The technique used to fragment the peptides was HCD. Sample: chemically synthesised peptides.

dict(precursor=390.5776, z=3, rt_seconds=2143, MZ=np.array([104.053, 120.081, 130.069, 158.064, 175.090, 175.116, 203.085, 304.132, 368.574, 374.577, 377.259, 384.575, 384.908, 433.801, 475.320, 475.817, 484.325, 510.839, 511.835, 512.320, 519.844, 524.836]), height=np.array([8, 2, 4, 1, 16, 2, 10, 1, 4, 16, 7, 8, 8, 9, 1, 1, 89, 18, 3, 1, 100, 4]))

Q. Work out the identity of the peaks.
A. 175.116 (y1 +R), 484.325 (y4 +PVL), 377.259 (y6²⁺ +LR), 433.801 (y7²⁺ +L), 519.844 (y9²⁺ +AT), 203.085 (b2 +MA), 304.132 (b3 +T), 475.320 (y8-H2O²⁺), 510.839 (y9-H2O²⁺), 175.090 (a2), 384.575 (precursor-H2O³⁺), 104.053 (immonium M), 384.908 (precursor-H2O³⁺ 13C), 475.817 (y8-H2O²⁺ 13C)

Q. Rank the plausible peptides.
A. MATLLRPVLR
Confidence: almost certain, 99%